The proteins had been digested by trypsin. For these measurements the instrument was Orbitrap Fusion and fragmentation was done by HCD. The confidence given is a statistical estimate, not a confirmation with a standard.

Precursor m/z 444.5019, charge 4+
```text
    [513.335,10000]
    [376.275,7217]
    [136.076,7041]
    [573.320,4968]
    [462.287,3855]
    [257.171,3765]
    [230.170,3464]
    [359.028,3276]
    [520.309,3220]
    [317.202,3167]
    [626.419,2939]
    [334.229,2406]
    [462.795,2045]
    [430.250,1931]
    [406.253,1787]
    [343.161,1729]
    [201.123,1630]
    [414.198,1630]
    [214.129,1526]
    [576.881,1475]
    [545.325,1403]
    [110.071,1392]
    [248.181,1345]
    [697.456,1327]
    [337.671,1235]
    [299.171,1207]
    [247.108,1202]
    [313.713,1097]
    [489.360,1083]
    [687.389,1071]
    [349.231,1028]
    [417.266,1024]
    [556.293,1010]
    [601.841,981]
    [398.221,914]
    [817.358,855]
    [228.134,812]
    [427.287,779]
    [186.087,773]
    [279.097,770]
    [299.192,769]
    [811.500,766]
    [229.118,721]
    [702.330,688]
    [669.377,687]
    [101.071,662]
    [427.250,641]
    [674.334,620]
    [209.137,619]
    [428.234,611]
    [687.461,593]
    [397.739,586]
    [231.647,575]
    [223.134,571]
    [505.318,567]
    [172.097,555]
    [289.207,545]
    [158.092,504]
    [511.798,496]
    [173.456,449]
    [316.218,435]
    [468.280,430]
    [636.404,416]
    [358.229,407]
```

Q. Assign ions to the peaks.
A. 376.275 [y1], 513.335 [y2], 257.171 [y2 2+], 626.419 [y3], 313.713 [y3 2+], 697.456 [y4], 349.231 [y4 2+], 811.500 [y5], 406.253 [y5 2+], 462.795 [y6 2+], 520.309 [y7 2+], 601.841 [y8 2+], 317.202 [b1], 573.320 [b3], 397.739 [y5-NH3 2+], 511.798 [y7-NH3 2+], 427.250 [b2-H2O], 428.234 [b2-NH3], 556.293 [b3-NH3], 289.207 [a1], 417.266 [a2], 545.325 [a3], 158.092 [internal NA-CO], 186.087 [internal NA], 201.123 [internal DL-CO], 228.134 [internal LN], 229.118 [internal DL], 279.097 [internal YD], 299.171 [internal LNA], 343.161 [internal DLN], 414.198 [internal DLNA], 101.071 [Q immonium], 110.071 [H immonium], 136.076 [Y immonium], 230.170 [tag ion]

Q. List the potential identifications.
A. (+229.16)-SQQYDLNALHK(+229.16)
Confidence: 99%

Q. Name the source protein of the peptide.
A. Semenogelin-2 (SEMG2, Q02383), residues 82 to 92; number of other genes with the same peptide: 1.

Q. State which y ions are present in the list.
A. y1, y2, y3, y4, y5, y6, y7 and y8.